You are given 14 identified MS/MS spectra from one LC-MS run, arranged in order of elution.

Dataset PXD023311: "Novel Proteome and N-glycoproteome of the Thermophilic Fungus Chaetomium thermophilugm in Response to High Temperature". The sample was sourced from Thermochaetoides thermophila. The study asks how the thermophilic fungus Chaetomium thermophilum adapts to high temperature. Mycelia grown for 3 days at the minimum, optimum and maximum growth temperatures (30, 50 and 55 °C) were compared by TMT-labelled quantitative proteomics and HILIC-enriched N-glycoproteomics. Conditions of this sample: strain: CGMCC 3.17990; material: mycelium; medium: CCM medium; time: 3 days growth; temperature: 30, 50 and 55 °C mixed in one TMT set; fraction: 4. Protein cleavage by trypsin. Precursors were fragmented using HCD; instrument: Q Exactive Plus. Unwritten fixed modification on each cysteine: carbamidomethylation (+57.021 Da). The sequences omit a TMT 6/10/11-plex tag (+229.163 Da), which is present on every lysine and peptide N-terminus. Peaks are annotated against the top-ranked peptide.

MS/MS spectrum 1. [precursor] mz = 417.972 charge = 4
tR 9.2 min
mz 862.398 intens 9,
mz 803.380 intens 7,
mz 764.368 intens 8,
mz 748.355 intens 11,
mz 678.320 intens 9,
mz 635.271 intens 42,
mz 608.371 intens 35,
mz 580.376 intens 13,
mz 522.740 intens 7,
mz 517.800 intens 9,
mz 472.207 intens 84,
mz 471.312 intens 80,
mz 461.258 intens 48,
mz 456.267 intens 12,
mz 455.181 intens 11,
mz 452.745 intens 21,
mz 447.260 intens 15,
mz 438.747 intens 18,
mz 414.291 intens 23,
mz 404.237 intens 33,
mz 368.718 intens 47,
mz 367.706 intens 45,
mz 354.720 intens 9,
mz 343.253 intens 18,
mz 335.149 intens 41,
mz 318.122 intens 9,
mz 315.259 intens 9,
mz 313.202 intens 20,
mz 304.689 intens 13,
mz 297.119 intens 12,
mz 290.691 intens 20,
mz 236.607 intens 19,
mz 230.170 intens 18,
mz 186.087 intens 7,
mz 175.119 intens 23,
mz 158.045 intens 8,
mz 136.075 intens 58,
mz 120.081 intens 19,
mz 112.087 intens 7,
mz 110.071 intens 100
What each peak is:
110.07	H immonium
112.09	R-NH3 immonium
136.08	Y immonium
175.12	y1
186.09	int(AN)
230.17	whole tag
236.61	y3 2+
304.69	b4 2+
315.26	a1
318.12	y2-NH3
335.15	y2
343.25	b1
368.72	b5 2+
404.24	b6 2+
414.29	b2
452.75	b7-NH3 2+
455.18	y3-NH3
461.26	b7 2+
471.31	b3
472.21	y3
517.80	b8 2+
522.74	y8-NH3 2+
580.38	a4
608.37	b4
635.27	y4
748.36	y5
862.40	y6
Candidates, best first: {"IAGHQANLYHCR": "good"}
Mods: only the fixed ones | Intensity explained: 80% | Protein: chitinase (CTHT_0018850, G0S2X6) | Position in protein: 222-233

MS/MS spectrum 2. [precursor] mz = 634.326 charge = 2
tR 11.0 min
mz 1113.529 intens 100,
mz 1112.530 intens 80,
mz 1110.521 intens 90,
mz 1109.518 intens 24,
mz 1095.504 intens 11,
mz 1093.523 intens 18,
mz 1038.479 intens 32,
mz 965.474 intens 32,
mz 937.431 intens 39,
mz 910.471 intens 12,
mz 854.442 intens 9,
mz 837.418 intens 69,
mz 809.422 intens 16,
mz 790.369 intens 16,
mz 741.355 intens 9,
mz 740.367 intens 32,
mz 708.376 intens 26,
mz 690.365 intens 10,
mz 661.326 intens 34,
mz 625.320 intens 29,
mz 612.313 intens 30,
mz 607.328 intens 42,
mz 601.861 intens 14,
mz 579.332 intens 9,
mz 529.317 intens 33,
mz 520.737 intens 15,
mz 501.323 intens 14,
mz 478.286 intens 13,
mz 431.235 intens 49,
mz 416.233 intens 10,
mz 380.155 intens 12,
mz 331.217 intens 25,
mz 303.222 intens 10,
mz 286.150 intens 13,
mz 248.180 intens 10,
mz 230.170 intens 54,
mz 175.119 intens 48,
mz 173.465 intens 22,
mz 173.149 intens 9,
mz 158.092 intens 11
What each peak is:
158.09	y1-NH3
175.12	y1
230.17	whole tag
286.15	y2-NH3
303.22	a1
331.22	b1
431.24	y3
478.29	b2
579.33	a3
607.33	b3
625.32	parent-H2O 2+
661.33	y5
690.37	b4-H2O
708.38	b4
790.37	y6
809.42	a5
837.42	b5
937.43	y7
965.47	b6
Candidates, best first: {"TFETEQQR": "firm"}
Mods: only the fixed ones | Intensity explained: 48% | Protein: C3H1-type domain-containing protein (CTHT_0062660, G0SE68) | Position in protein: 1146-1153

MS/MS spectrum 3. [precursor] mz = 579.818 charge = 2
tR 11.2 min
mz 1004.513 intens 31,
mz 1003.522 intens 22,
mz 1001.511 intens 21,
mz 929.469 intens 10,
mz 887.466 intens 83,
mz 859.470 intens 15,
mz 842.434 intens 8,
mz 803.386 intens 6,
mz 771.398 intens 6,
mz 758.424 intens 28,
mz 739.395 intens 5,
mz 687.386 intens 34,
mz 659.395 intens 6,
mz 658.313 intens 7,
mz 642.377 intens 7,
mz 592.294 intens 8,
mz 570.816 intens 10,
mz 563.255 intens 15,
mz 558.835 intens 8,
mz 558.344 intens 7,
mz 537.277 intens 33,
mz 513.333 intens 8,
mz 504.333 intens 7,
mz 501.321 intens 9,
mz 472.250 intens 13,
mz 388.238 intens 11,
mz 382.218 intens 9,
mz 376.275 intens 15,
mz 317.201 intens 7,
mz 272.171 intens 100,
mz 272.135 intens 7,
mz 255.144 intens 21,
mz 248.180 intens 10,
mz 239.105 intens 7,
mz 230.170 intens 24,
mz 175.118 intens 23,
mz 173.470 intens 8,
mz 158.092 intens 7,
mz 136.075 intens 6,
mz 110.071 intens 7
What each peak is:
158.09	y1-NH3
175.12	y1
230.17	whole tag
255.14	y2-NH3
272.17	y2
317.20	b1
388.24	b2
472.25	y4
501.32	b3
558.34	b4
570.82	parent-H2O 2+
658.31	y6
659.40	a5
687.39	b5
758.42	b6
771.40	y7
842.43	y8
859.47	a7
887.47	b7
Candidates, best first: {"SALGEAEPR": "firm"}
Mods: only the fixed ones | Intensity explained: 63% | Protein: Putative ARF guanyl-nucleotide exchange factor (CTHT_0049050, G0SB64) | Position in protein: 911-919

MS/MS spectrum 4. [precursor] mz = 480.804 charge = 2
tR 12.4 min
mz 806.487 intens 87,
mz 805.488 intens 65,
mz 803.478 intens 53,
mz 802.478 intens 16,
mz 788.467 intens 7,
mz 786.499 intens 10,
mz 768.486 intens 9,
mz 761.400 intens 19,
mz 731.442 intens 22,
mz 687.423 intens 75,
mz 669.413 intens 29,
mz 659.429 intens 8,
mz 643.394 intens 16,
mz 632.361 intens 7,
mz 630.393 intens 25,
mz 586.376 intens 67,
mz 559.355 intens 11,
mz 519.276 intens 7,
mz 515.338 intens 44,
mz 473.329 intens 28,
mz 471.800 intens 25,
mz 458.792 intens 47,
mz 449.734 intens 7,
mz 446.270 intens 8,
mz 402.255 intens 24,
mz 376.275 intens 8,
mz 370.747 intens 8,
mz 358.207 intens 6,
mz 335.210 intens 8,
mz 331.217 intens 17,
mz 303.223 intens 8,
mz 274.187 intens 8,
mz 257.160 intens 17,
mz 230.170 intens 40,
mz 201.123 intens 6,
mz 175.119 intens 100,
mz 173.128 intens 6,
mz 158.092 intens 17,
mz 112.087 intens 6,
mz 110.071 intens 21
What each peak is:
112.09	R-NH3 immonium
158.09	y1-NH3
173.13	int(TV-CO)
175.12	y1
201.12	int(TV)
230.17	whole tag
257.16	y2-NH3
274.19	y2
303.22	a1
331.22	b1
358.21	y3-NH3
402.26	b2
446.27	y4
471.80	parent-H2O 2+
515.34	b3
559.36	y5
586.38	b4
630.39	y6
659.43	a5
669.41	b5-H2O
687.42	b5
768.49	b6-H2O
786.50	b6
Candidates, best first: {"TALATVR": "firm"}
Mods: only the fixed ones | Intensity explained: 57% | Protein: Nicotinate-nucleotide pyrophosphorylase [carboxylating] (CTHT_0014810, G0S1U1) | Position in protein: 980-986

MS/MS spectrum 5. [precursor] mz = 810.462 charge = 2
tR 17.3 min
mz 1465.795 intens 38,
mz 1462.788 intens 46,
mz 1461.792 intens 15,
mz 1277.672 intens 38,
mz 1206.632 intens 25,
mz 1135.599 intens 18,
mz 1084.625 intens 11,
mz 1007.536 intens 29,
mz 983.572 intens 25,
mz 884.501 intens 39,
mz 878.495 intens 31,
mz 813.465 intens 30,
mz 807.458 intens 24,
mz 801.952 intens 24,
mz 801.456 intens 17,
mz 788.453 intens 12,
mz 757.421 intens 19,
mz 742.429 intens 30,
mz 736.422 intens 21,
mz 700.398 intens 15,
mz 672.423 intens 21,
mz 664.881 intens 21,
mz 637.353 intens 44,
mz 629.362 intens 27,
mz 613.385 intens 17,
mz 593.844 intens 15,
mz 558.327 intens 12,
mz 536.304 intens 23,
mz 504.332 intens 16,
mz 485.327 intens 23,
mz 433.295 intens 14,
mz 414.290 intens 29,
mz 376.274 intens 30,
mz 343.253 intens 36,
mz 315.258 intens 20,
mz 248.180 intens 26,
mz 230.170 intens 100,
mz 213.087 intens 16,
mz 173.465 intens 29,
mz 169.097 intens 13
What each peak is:
230.17	whole tag
315.26	a1
343.25	b1
376.27	y1
414.29	b2
485.33	b3
536.30	y2
613.39	b4
637.35	y3
736.42	y4
742.43	b5
801.46	parent-H2O 2+
801.95	parent-NH3 2+
807.46	y5
813.47	b6
878.50	y6
884.50	b7
983.57	b8
1007.54	y7
1084.63	b9
1135.60	y8
1206.63	y9
1277.67	y10
Candidates, best first: {"LAAQEAAVTCK": "firm"}
Mods: only the fixed ones | Intensity explained: 66% | Protein: Bola-like protein (CTHT_0058430, G0SCU2) | Position in protein: 100-110

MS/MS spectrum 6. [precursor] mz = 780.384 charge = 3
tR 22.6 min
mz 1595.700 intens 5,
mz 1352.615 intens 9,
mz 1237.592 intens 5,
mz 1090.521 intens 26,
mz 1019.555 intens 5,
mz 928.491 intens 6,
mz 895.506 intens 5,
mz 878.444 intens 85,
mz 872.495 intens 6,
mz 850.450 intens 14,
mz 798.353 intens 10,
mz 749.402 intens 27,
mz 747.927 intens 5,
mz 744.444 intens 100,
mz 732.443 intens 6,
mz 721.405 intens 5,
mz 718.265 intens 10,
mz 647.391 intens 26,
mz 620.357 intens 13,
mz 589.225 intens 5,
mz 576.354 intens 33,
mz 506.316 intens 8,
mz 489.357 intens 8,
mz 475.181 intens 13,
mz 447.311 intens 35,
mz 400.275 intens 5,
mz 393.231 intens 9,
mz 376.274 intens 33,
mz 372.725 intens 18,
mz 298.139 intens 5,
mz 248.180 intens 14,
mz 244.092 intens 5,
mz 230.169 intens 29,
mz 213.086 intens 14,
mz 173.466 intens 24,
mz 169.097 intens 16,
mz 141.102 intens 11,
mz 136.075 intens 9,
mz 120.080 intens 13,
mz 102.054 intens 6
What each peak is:
102.05	E immonium
120.08	F immonium
136.08	Y immonium
141.10	int(PA-CO)
169.10	int(PA)
213.09	int(PD)
230.17	whole tag
244.09	int(NE)
298.14	int(EPA)
372.73	y5 2+
376.27	y1
393.23	b1
447.31	y2
475.18	int(PDFD)
506.32	b2
576.35	y3
589.23	int(PDFDN)
620.36	b3
647.39	y4
718.27	int(PDFDNE)
721.41	a4
744.44	y5
749.40	b4
850.45	a5
878.44	b5
1090.52	b7
1237.59	b8
1352.62	b9
1595.70	b11
Candidates, best first: {"YLNEEPDFDNEPAEAK": "firm"}
Mods: only the fixed ones | Intensity explained: 86% | Protein: peptidylprolyl isomerase (CTHT_0046150, G0S9J9) | Position in protein: 257-272

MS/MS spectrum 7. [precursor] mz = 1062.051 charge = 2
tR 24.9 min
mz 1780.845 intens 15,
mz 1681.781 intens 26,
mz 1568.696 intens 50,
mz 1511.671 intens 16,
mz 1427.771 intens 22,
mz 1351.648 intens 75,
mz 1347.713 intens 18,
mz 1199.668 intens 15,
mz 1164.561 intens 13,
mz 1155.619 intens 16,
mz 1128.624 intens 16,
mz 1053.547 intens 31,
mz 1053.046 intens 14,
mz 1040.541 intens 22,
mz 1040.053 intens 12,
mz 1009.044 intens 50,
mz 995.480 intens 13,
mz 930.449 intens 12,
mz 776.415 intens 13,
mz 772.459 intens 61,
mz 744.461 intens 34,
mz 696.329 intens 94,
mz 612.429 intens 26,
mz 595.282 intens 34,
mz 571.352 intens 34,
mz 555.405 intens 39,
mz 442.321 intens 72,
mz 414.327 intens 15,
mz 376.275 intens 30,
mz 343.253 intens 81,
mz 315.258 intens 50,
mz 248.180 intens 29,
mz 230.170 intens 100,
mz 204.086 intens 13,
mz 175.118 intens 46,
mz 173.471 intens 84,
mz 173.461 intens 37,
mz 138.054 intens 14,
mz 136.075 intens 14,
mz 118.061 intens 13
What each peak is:
136.08	Y immonium
175.12	y1
230.17	whole tag
315.26	a1
343.25	b1
414.33	a2
442.32	b2
555.41	b3
612.43	b4
696.33	y5
744.46	a5
772.46	b5
995.48	y8
1053.05	parent-H2O 2+
1053.55	parent-NH3 2+
1128.62	b9
1199.67	b10
1351.65	y12
1427.77	b12
1511.67	y13
1568.70	y14
1681.78	y15
1780.85	y16
Candidates, best first: {"IVLGCPSATAIDQTYER": "firm"}
Mods: only the fixed ones | Intensity explained: 68% | Protein: Uncharacterized protein (CTHT_0048270, G0SAY8) | Position in protein: 69-85

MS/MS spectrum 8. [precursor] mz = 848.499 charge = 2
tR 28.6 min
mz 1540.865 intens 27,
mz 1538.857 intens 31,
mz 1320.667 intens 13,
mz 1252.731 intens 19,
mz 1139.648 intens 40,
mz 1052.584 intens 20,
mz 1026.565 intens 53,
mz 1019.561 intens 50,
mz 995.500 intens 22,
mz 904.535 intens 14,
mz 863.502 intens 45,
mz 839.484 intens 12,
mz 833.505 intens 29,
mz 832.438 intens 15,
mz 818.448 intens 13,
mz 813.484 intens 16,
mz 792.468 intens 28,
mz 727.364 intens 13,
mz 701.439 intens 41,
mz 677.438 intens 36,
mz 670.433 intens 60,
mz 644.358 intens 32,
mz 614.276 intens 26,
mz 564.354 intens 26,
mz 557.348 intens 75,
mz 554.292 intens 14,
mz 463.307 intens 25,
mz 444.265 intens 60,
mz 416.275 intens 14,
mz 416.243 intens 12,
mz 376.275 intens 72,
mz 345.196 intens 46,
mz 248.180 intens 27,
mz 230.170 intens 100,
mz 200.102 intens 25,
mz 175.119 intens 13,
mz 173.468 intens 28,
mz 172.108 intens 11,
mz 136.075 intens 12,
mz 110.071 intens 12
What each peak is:
136.08	Y immonium
230.17	whole tag
345.20	b1
376.28	y1
444.27	b2
463.31	y2
557.35	b3
564.35	y3
670.43	b4
677.44	y4
792.47	y5
863.50	y6
904.54	b6
1019.56	b7
1026.57	y7
1139.65	y8
1252.73	y9
Candidates, best first: {"DVILYADITSK": "firm"}
Mods: only the fixed ones | Intensity explained: 62% | Protein: UDP-glucose-glycoprotein glucosyltransferase-like protein (CTHT_0048990, G0SB58) | Position in protein: 182-192

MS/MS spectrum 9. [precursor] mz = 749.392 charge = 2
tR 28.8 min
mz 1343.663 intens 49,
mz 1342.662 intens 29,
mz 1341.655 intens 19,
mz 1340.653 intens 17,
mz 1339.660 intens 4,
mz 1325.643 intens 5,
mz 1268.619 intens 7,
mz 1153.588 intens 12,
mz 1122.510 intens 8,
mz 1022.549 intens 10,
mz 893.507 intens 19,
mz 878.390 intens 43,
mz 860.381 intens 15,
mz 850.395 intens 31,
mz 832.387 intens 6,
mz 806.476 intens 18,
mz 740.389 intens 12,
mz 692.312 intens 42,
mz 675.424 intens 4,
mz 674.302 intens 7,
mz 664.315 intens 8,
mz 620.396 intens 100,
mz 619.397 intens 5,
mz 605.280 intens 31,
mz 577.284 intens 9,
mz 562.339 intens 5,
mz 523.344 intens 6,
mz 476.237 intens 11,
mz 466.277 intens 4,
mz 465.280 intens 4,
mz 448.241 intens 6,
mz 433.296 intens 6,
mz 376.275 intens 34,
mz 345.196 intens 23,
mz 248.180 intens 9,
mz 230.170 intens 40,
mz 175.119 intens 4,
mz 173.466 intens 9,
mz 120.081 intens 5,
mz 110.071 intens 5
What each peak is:
120.08	F immonium
230.17	whole tag
345.20	b1
376.28	y1
448.24	a2
476.24	b2
523.34	y2
577.28	a3
605.28	b3
620.40	y3
664.32	a4
674.30	b4-H2O
692.31	b4
740.39	parent-H2O 2+
806.48	y4
850.40	a5
860.38	b5-H2O
878.39	b5
893.51	y5
1022.55	y6
1122.51	b7
1153.59	y7
Candidates, best first: {"DMESWPFK": "firm"}
Mods: only the fixed ones | Intensity explained: 72% | Protein: Ribosome-associated molecular chaperone SSB1 (SSB1, G0SCU5) | Position in protein: 89-96

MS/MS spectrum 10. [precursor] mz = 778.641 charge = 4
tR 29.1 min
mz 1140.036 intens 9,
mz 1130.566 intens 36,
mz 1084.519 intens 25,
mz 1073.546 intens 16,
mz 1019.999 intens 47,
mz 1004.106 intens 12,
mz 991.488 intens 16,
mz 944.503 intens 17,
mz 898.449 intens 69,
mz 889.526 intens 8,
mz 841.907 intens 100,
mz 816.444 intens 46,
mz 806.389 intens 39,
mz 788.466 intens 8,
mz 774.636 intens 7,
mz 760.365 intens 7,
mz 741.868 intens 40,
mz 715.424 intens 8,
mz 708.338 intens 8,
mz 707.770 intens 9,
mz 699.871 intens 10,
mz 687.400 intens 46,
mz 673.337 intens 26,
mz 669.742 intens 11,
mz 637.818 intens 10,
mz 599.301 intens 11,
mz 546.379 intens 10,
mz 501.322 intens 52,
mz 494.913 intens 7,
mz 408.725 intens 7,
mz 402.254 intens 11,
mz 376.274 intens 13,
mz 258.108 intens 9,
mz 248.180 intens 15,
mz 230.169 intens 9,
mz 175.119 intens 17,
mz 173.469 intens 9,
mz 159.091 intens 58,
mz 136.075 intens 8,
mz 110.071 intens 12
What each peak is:
110.07	H immonium
159.09	W immonium
175.12	y1
230.17	whole tag
258.11	int(EQ)
402.25	b2
494.91	y13 3+
501.32	b3
599.30	y16 3+
637.82	y11 2+
673.34	y12 2+
687.40	b4
715.42	y6
741.87	y13 2+
806.39	y14 2+
816.44	b5
841.91	y15 2+
898.45	y16 2+
944.50	b6
991.49	y17 2+
1020.00	y18 2+
1073.55	b7
1084.52	y19 2+
1130.57	b8
1140.04	y20-NH3 2+
Candidates, best first: {"TAVWEQEGWLAEHAVSEEDRLAAER": "firm"}
Mods: only the fixed ones | Intensity explained: 84% | Protein: Putative cyclophilin protein (CTHT_0002650, G0RZE2) | Position in protein: 104-128

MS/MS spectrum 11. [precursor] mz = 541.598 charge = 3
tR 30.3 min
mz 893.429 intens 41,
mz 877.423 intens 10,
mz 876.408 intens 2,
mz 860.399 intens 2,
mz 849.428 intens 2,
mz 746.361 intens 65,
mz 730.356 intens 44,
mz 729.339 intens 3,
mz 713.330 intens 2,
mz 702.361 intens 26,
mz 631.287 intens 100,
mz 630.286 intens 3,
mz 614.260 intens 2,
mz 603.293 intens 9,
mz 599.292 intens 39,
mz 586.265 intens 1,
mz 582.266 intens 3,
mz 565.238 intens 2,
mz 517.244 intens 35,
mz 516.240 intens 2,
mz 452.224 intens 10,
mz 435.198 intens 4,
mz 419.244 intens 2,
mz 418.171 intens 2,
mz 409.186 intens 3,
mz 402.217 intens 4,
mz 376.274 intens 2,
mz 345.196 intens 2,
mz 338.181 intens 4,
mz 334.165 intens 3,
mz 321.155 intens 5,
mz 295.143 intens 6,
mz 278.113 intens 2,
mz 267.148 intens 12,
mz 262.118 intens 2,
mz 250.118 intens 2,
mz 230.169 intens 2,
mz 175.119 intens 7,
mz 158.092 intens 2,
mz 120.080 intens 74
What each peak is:
120.08	F immonium
158.09	y1-NH3
175.12	y1
230.17	whole tag
250.12	int(NY-CO)
262.12	int(FN)
267.15	int(FF-CO)
278.11	int(NY)
295.14	int(FF)
321.16	y2-NH3
338.18	y2
345.20	b1
402.22	b2
409.19	int(FFN)
435.20	y3-NH3
452.22	y3
517.24	b3
582.27	y4-NH3
599.29	y4
603.29	a4
614.26	b4-NH3
631.29	b4
702.36	a5
713.33	b5-NH3
729.34	y5-NH3
730.36	b5
746.36	y5
849.43	a6
860.40	b6-NH3
876.41	y6-NH3
877.42	b6
893.43	y6
Candidates, best first: {"DGDNVFFFNYR": "firm"}
Mods: only the fixed ones | Intensity explained: 97% | Protein: 2,3-bisphosphoglycerate-independent phosphoglycerate mutase (CTHT_0016420, G0S293) | Position in protein: 252-262

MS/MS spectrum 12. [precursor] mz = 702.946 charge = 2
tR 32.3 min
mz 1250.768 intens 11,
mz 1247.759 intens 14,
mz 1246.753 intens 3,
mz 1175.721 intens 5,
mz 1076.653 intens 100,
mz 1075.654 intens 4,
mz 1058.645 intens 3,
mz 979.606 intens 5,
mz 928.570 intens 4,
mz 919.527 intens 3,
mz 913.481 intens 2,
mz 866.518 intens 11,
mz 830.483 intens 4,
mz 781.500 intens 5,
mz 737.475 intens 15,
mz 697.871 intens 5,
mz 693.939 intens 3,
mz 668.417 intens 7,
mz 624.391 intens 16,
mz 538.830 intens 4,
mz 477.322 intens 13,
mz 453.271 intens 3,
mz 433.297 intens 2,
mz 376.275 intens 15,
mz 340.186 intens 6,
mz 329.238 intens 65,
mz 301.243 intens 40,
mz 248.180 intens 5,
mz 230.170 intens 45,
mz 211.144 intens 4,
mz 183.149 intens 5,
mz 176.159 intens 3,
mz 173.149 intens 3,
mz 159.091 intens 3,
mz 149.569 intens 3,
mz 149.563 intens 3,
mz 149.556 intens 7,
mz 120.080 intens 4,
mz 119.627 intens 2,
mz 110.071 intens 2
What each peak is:
120.08	F immonium
183.15	int(PL-CO)
211.14	int(PL)
230.17	whole tag
301.24	a1
329.24	b1
340.19	int(PLE)
376.28	y1
453.27	int(PLEL)
477.32	y2
538.83	y7 2+
624.39	y3
668.42	b4
693.94	parent-H2O 2+
737.48	y4
781.50	b5
866.52	y5
928.57	b6
979.61	y6
1058.65	y7-H2O
1076.65	y7
Candidates, best first: {"VPLELFTK": "firm"}
Mods: only the fixed ones | Intensity explained: 81% | Protein: Uncharacterized protein (CTHT_0067220, G0SGQ8) | Position in protein: 98-105

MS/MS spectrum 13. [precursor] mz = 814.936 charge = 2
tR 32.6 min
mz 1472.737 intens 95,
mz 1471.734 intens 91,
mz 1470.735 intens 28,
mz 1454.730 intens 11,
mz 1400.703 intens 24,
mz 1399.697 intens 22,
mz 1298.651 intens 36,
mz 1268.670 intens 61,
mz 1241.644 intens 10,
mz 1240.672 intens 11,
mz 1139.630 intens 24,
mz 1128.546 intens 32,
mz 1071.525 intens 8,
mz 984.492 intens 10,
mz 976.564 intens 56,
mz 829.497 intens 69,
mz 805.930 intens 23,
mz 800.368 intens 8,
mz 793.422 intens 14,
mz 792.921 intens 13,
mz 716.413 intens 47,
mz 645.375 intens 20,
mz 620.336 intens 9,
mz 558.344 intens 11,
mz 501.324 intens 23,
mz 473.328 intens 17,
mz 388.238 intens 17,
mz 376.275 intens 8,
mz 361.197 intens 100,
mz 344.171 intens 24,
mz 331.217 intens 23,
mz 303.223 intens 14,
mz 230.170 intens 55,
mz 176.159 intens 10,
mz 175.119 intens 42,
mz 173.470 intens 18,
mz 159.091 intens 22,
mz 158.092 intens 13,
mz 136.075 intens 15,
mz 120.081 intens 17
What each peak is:
120.08	F immonium
136.08	Y immonium
158.09	y1-NH3
159.09	W immonium
175.12	y1
230.17	whole tag
303.22	a1
331.22	b1
344.17	y2-NH3
361.20	y2
388.24	b2
473.33	a3
501.32	b3
558.34	b4
645.38	b5
716.41	b6
800.37	y5
805.93	parent-H2O 2+
829.50	b7
976.56	b8
984.49	y7
1071.53	y8
1128.55	y9
1139.63	b9
1240.67	a10
1268.67	b10
1298.65	y11
Candidates, best first: {"TGLGSALFYEWR": "firm"}
Mods: only the fixed ones | Intensity explained: 69% | Protein: 3-isopropylmalate dehydratase (CTHT_0030240, G0S3Q4) | Position in protein: 580-591

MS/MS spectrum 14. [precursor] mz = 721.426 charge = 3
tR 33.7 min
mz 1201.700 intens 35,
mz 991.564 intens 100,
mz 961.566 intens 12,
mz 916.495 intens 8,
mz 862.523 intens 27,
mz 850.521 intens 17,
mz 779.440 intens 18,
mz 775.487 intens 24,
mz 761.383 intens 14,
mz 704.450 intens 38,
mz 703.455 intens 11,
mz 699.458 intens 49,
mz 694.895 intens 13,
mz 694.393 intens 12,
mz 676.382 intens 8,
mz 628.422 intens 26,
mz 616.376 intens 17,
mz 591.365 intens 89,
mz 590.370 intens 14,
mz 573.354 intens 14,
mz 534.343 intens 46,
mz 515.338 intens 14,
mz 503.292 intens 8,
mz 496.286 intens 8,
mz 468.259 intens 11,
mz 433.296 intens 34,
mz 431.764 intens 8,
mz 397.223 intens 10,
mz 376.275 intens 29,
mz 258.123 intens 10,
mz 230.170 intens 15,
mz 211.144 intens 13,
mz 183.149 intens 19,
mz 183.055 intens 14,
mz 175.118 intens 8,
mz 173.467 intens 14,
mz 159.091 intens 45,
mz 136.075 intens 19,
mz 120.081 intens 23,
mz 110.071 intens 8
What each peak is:
136.08	Y immonium
159.09	W immonium
183.15	int(PI-CO)
211.14	int(PI)
230.17	whole tag
258.12	int(WA)
376.28	y1
397.22	int(PIW)
433.30	y2
468.26	int(PIWA)
515.34	b3
534.34	y3
573.35	y4-H2O
591.37	y4
628.42	b4
699.46	b5
704.45	y5
775.49	y6
862.52	b6
961.57	y7
991.56	b7
1201.70	b9
Candidates, best first: {"SVVIAYEPIWAIGTGK": "firm"}
Mods: only the fixed ones | Intensity explained: 75% | Protein: Triosephosphate isomerase (CTHT_0025650, G0S613) | Position in protein: 161-176